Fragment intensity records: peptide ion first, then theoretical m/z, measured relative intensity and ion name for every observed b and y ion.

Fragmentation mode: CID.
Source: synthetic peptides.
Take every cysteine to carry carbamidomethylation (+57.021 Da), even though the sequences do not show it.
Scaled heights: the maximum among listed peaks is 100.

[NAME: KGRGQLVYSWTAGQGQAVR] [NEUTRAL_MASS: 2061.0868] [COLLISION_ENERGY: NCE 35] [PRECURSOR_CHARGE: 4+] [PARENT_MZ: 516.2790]
171.616=1.0 b3++
173.116=2.0 y3++
175.119=14.0 y1+
176.440=1.0 b5+++
186.124=8.0 b2+
237.145=1.0 y4++
265.656=5.0 y5++
274.187=12.0 y2+
301.512=1.0 b8+++
320.698=7.0 b6++
329.685=8.0 y6++
330.522=6.0 b9+++
342.225=3.0 b3+
345.224=23.0 y3+
358.196=28.0 y7++
370.232=3.0 b7++
392.549=5.0 b10+++
393.714=24.0 y8++
399.246=2.0 b4+
426.231=21.0 b11+++
444.238=100.0 y9++
449.910=19.0 b12+++
468.918=75.0 b13+++
473.283=30.0 y4+
495.280=30.0 b9++
511.604=3.0 b14+++
527.305=3.0 b5+
530.305=68.0 y5+
537.278=4.0 y10++
573.297=43.0 b16+++
580.794=4.0 y11++
588.320=25.0 b10++
596.976=47.0 b17+++
626.331=5.0 y17+++
629.999=52.0 b18+++
638.844=43.0 b11++
640.389=12.0 b6+
645.338=26.0 y18+++
658.363=21.0 y6+
662.326=8.0 y12++
674.362=94.0 b12++
702.873=17.0 b13++
711.860=4.0 y13++
715.385=30.0 y7+
739.457=2.0 b7+
766.902=20.0 b14++
768.402=5.0 y14++
786.422=11.0 y8+
795.413=4.0 b15++
859.442=3.0 b16++
860.942=1.0 y16++
887.469=2.0 y9+
894.961=8.0 b17++
902.521=2.0 b8+

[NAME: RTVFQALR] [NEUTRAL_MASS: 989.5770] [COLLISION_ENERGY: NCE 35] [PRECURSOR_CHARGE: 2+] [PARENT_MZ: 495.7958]
175.119=22.0 y1+
258.156=2.0 b2+
288.203=4.0 y2+
316.679=5.0 b5++
317.687=1.0 y5++
352.198=2.0 b6++
357.224=4.0 b3+
359.240=5.0 y3+
367.221=4.0 y6++
408.740=1.0 b7++
417.745=4.0 y7++
487.299=100.0 y4+
504.293=13.0 b4+
632.352=14.0 b5+
634.367=9.0 y5+
703.389=24.0 b6+
733.436=11.0 y6+
816.473=38.0 b7+
834.483=29.0 y7+

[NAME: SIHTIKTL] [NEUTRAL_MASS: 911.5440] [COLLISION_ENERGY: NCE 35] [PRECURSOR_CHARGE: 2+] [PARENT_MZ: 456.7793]
201.123=4.0 b2+
233.150=12.0 y2+
288.192=1.0 y5++
338.182=16.0 b3+
340.708=6.0 b6++
356.721=100.0 y6++
361.245=7.0 y3+
391.232=42.0 b7++
413.263=3.0 y7++
439.230=38.0 b4+
474.329=6.0 y4+
552.314=11.0 b5+
575.376=19.0 y5+
680.409=17.0 b6+
712.435=12.0 y6+
781.457=10.0 b7+

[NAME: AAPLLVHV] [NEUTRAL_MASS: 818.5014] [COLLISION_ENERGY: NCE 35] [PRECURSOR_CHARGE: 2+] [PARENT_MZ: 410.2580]
143.081=2.0 b2+
339.221=100.0 y6++
351.719=2.0 b7++
354.214=3.0 y3+
466.302=2.0 b5+
467.298=2.0 y4+
677.434=8.0 y6+
702.430=2.0 b7+

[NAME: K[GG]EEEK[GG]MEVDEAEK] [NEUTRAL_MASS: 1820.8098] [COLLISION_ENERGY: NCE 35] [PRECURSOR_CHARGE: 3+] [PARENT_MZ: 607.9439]
276.155=4.0 y2+
345.669=4.0 y6++
347.193=9.0 y3+
372.188=20.0 b2+
410.190=1.0 y7++
436.709=29.0 b5++
476.235=30.0 y4+
501.230=22.0 b3+
502.229=65.0 b6++
566.751=82.0 b7++
591.262=81.0 y5+
596.779=39.0 y9++
616.285=6.0 b8++
630.273=20.0 b4+
661.301=9.0 y10++
673.798=6.0 b9++
690.330=100.0 y6+
725.822=14.0 y11++
738.320=7.0 b10++
773.838=6.0 b11++
790.343=4.0 y12++
819.373=86.0 y7+
838.359=21.0 b12++
872.411=24.0 b5+
950.414=35.0 y8+
1003.451=7.0 b6+
1132.494=1.0 b7+

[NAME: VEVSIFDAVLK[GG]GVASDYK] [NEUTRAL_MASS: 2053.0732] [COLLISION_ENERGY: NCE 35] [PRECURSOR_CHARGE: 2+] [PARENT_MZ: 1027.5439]
310.176=12.0 y2+
328.187=6.0 b3+
415.219=2.0 b4+
425.203=7.0 y3+
512.235=23.0 y4+
528.303=5.0 b5+
547.796=4.0 y9++
583.272=34.0 y5+
597.330=4.0 y10++
632.848=5.0 y11++
658.366=2.0 b11++
675.371=3.0 b6+
682.341=15.0 y6+
686.877=3.0 b12++
690.362=5.0 y12++
736.411=3.0 b13++
739.362=100.0 y7+
763.896=8.0 y13++
771.930=7.0 b14++
790.398=8.0 b7+
815.446=4.0 b15++
820.438=11.0 y14++
861.435=16.0 b8+
863.954=20.0 y15++
913.488=49.0 y16++
954.491=53.0 b17++
960.504=20.0 b9+
978.010=13.0 y17++
981.500=70.0 y8+
1073.588=12.0 b10+
1094.584=55.0 y9+
1193.652=34.0 y10+
1264.690=31.0 y11+
1315.726=32.0 b11+
1372.747=3.0 b12+
1379.717=33.0 y12+
1471.816=18.0 b13+
1526.785=33.0 y13+
1542.853=10.0 b14+
1629.885=5.0 b15+
1639.869=4.0 y14+
1726.901=5.0 y15+
1744.912=12.0 b16+
1907.975=4.0 b17+

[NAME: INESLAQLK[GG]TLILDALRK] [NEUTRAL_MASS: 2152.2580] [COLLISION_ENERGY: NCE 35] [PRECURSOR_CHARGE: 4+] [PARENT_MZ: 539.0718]
228.134=5.0 b2+
244.171=3.0 y4++
357.177=2.0 b3+
358.227=2.0 y6++
414.769=2.0 y7++
416.298=1.0 y3+
428.938=2.0 y10+++
466.633=4.0 y11+++
471.311=2.0 y8++
487.335=2.0 y4+
509.319=3.0 y12+++
521.835=13.0 y9++
557.293=1.0 b5+
570.693=5.0 y14+++
599.703=25.0 y15+++
602.362=3.0 y5+
628.330=1.0 b6+
642.904=71.0 y10++
663.375=3.0 b11++
669.725=12.0 b17+++
680.732=100.0 y17+++
699.446=7.0 y11++
715.446=2.0 y6+
756.389=2.0 b7+
763.475=4.0 y12++
798.993=6.0 y13++
855.535=2.0 y14++
899.051=7.0 y15++

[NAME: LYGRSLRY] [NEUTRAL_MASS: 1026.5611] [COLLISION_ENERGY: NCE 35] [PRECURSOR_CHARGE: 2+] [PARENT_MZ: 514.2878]
182.081=25.0 y1+
277.155=6.2 b2+
376.214=12.5 y6++
423.751=100.0 b7++
457.746=12.5 y7++
490.277=12.5 b4+
538.298=18.8 y4+
690.393=12.5 b6+
846.494=12.5 b7+

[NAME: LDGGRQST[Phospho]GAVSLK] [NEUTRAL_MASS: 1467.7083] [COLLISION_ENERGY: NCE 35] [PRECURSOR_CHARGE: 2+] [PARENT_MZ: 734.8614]
260.197=2.0 y2+
343.161=1.0 b4+
347.229=16.0 y3+
446.297=9.0 y4+
485.734=1.0 y9++
499.262=6.0 b5+
512.216=2.0 b10++
517.334=2.0 y5+
561.751=2.0 b11++
563.784=2.0 y10++
574.356=42.0 y6+
592.295=2.0 y11++
605.267=4.0 b12++
620.806=100.0 y12++
627.321=8.0 b6+
661.809=4.0 b13++
678.319=19.0 y13++
714.353=9.0 b7+
755.370=2.0 y7+
842.402=2.0 y8+
895.367=4.0 b8+
952.388=2.0 b9+
1023.426=7.0 b10+
1122.494=11.0 b11+
1209.526=1.0 b12+
1322.610=2.0 b13+

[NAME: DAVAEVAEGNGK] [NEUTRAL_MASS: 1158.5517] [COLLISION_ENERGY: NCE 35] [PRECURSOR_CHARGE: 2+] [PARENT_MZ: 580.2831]
187.071=11.0 b2+
204.134=8.2 y2+
286.140=39.7 b3+
318.177=11.0 y3+
357.177=21.9 b4+
375.199=58.9 y4+
486.219=43.8 b5+
487.251=41.1 y10++
504.241=53.4 y5+
522.770=2.7 y11++
575.278=16.4 y6+
585.288=8.2 b6+
656.325=47.9 b7+
674.347=50.7 y7+
785.368=47.9 b8+
803.389=49.3 y8+
842.389=12.3 b9+
874.427=100.0 y9+
956.432=24.7 b10+
973.495=9.6 y10+
1013.453=4.1 b11+

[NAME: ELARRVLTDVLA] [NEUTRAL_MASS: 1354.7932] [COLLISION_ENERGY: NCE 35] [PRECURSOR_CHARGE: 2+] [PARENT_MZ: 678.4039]
470.272=3.0 b4+
518.282=8.0 y5+
527.804=100.0 b9++
577.338=6.0 b10++
613.883=16.0 y11++
626.373=1.0 b5+
633.880=12.0 b11++
886.536=1.0 y8+

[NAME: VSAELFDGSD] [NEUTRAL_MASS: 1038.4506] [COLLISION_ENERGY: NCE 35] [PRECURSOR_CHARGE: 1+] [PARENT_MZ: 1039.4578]
387.187=2.1 b4+
500.271=11.8 b5+
540.194=35.5 y5+
647.340=53.8 b6+
653.278=41.9 y6+
762.367=100.0 b7+
782.320=17.2 y7+
819.388=25.8 b8+
853.357=22.6 y8+
906.420=55.9 b9+
940.389=11.8 y9+

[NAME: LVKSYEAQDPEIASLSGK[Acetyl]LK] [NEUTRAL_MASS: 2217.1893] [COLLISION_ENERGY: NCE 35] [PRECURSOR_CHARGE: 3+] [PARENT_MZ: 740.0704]
260.197=4.0 y2+
341.255=3.0 b3+
423.258=1.0 y8++
428.287=2.0 b4+
430.302=4.0 y3+
460.248=2.0 b8++
479.800=4.0 y9++
487.324=68.0 y4+
517.761=7.0 b9++
544.322=2.0 y10++
566.288=3.0 b10++
574.356=100.0 y5+
591.350=3.0 b5+
592.848=63.0 y11++
630.809=12.0 b11++
650.361=13.0 y12++
687.440=77.0 y6+
714.391=14.0 y13++
720.393=10.0 b6+
722.870=46.0 b13++
749.909=4.0 y14++
766.386=19.0 b14++
774.472=72.0 y7+
791.430=8.0 b7+
814.430=39.0 y15++
822.928=40.0 b15++
845.509=74.0 y8+
866.444=62.0 b16++
894.954=32.0 b17++
895.962=5.0 y16++
919.488=14.0 b8+
939.478=8.0 y17++
958.593=14.0 y9+
980.007=14.0 b18++
1003.526=10.0 y18++
1034.515=48.0 b9+
1036.549=37.0 b19++
1053.060=2.0 y19++
1087.636=2.0 y10+
1184.688=11.0 y11+
1260.611=8.0 b11+
1299.715=5.0 y12+
1373.695=2.0 b12+